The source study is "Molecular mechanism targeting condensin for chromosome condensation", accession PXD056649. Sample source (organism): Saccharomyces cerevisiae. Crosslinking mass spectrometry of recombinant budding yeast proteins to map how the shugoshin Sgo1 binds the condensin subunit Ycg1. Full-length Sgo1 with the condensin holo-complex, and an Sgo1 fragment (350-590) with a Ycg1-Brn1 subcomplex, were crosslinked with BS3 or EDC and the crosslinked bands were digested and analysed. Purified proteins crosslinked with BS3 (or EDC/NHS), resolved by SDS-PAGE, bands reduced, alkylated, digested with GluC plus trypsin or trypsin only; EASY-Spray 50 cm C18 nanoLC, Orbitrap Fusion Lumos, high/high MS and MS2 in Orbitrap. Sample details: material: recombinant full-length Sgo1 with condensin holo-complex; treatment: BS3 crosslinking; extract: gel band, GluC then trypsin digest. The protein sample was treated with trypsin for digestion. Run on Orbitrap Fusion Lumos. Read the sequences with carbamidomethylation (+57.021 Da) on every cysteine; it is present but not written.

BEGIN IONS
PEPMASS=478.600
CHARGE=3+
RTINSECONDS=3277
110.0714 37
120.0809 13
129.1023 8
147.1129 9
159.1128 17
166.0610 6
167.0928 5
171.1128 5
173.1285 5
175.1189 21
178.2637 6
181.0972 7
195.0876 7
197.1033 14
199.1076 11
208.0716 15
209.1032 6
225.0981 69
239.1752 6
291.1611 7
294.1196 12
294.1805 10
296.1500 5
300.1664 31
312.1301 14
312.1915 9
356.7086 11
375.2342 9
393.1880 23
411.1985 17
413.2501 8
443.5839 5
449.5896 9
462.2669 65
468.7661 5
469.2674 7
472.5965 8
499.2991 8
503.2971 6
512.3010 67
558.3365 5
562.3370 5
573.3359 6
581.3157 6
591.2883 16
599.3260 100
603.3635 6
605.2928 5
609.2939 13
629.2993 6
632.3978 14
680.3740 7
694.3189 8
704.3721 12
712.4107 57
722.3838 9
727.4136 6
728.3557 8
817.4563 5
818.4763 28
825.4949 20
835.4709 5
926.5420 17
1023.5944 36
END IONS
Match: SHSVPTILHSSLR
Confidence: 99%
Calculated mass: 1432.7787 Da | Share of listed intensity explained: 77% | Bond coverage: 11 of 12 | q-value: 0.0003 | Source protein: Protein SOK1 (SOK1, P40317) | Organism: Saccharomyces cerevisiae | Measured neutral mass: 1432.778 Da | Order not fixed by the main ion series: S11-L12
Annotated peaks:
mz,ion
110.0714,immonium H
171.1128,int. PT-CO
175.1189,y1
181.0972,int. PT-H2O
197.1033,a2
199.1076,int. PT
225.0981,b2
291.1611,y5-H2O 2+
294.1196,b3-H2O
294.1805,int. PTI-H2O
296.1500,b6-H2O 2+
300.1664,y5 2+
312.1301,b3
312.1915,int. PTI
356.7086,y6 2+
375.2342,y3
393.1880,b4-H2O
411.1985,b4
413.2501,y7 2+
449.5896,y12 3+
462.2669,y4
472.5965,precursor-H2O 3+
503.2971,y9-H2O 2+
512.3010,y9 2+
562.3370,int. PTILH
581.3157,y5-H2O
591.2883,b6-H2O
599.3260,y5
609.2939,b6
704.3721,b7-H2O
712.4107,y6
722.3838,b7
817.4563,b8-H2O
825.4949,y7
835.4709,b8
926.5420,y8
1023.5944,y9